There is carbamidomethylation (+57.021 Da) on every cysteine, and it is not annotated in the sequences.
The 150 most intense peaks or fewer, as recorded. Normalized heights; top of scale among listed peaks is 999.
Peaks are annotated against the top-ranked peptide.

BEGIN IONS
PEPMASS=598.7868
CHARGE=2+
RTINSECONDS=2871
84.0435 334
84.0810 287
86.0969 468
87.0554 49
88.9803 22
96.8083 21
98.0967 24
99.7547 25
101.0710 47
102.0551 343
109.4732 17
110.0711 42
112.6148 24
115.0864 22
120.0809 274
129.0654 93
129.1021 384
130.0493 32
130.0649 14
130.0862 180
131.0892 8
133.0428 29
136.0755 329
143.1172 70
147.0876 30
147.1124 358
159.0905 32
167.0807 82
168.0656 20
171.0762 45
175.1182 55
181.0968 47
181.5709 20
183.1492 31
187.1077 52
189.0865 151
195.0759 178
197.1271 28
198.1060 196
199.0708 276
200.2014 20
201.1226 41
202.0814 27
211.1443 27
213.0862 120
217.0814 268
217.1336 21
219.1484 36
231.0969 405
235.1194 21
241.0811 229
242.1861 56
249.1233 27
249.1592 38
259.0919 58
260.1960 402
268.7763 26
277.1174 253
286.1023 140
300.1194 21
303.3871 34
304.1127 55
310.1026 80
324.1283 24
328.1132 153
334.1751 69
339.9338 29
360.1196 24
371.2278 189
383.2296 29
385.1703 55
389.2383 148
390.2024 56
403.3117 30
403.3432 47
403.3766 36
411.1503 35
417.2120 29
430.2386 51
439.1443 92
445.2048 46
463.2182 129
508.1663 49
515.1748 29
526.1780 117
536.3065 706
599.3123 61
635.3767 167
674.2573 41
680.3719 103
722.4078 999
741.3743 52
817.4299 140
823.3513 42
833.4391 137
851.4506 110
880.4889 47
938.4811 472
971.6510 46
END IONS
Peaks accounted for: imm(E-H2O) = 84.0435, imm(K-NH3) = 84.0810, imm(L/I) = 86.0969, a1 = 102.0551, imm(F) = 120.0809, y1-H2O = 129.1021, y1-NH3 = 130.0862, y1-NH3 isotope = 131.0892, y1 = 147.1124, internal-SV = 187.1077, internal-ES-CO = 189.0865, internal-ES-H2O = 199.0708, internal-ES = 217.0814, a2 = 231.0969, b2-H2O = 241.0811, y2-H2O = 242.1861, internal-FE-CO = 249.1233, b2 = 259.0919, y2 = 260.1960, internal-FE = 277.1174, internal-SES-H2O = 286.1023, internal-SES = 304.1127, b3-H2O = 328.1132, internal-SVF = 334.1751, y3-H2O = 371.2278, y3 = 389.2383, internal-FEL = 390.2024, internal-ESVF = 463.2182, y4 = 536.3065, y5 = 635.3767, y6 = 722.4078, y7-H2O = 833.4391, y7 = 851.4506, y8 = 938.4811
Proposed peptide: EESESVFELK
Conf.: 99%
Precursor mass error: -1.5 ppm; Intensity explained: 71%; Cleavages seen: 8 of 9; Protein's organism: Schistosoma mansoni; Neutral mass: 1195.559 Da

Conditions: organism=Schistosoma mansoni. The digesting enzyme was trypsin. Spectra were acquired on Q Exactive HF.